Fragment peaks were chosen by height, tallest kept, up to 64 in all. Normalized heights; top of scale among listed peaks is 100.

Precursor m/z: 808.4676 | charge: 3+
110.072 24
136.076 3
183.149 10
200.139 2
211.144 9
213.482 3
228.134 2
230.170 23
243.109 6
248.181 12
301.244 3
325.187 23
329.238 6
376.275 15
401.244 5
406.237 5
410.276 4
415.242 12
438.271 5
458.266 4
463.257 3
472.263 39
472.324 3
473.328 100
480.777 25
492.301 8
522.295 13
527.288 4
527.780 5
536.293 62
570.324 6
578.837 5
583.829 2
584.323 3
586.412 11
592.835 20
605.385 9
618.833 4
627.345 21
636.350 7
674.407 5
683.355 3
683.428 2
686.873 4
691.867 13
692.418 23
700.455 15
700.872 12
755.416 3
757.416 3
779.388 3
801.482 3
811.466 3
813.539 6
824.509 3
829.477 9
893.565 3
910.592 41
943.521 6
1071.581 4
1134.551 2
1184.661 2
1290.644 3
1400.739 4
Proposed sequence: [TMT6plex]-VYLSHNQLSEIPLNLPK[TMT6plex]
Confidence in the match: 99%
Chemical formula: C106[13C]8H185N25[15N]2O30
Intensity explained: 85%
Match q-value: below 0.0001
Protein: Asporin (ASPN, A0A9L0SRJ6)
Residues: 145-161
Taxon: Equus caballus
Peak labels:
| m/z | ion |
|---|---|
| 376.275 | y1 |
| 473.328 | y2 |
| 586.412 | y3 |
| 700.455 | y4 |
| 813.539 | y5 |
| 910.592 | y6 |
| 329.238 | b1 |
| 492.301 | b2 |
| 605.385 | b3 |
| 692.418 | b4 |
| 829.477 | b5 |
| 415.242 | b5++ |
| 943.521 | b6 |
| 472.263 | b6++ |
| 1071.581 | b7 |
| 536.293 | b7++ |
| 1184.661 | b8 |
| 592.835 | b8++ |
| 636.350 | b9++ |
| 1400.739 | b10 |
| 700.872 | b10++ |
| 757.416 | b11++ |
| 683.428 | y4-NH3 |
| 893.565 | y6-NH3 |
| 674.407 | b4-H2O |
| 811.466 | b5-H2O |
| 406.237 | b5-H2O++ |
| 463.257 | b6-H2O++ |
| 527.288 | b7-H2O++ |
| 527.780 | b7-NH3++ |
| 583.829 | b8-H2O++ |
| 584.323 | b8-NH3++ |
| 627.345 | b9-H2O++ |
| 691.867 | b10-H2O++ |
| 301.244 | a1 |
| 801.482 | a5 |
| 183.149 | internal IP-CO |
| 200.139 | internal LN-CO |
| 211.144 | internal IP |
| 228.134 | internal LN |
| 243.109 | internal NQ |
| 325.187 | internal PLN |
| 438.271 | internal IPLN |
| 110.072 | imm. H |
| 136.076 | imm. Y |
| 230.170 | intact tag |

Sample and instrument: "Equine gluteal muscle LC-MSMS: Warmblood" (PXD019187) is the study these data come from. Organism: Equus caballus. The proteins were cleaved with trypsin. These spectra were measured on Q Exactive HF.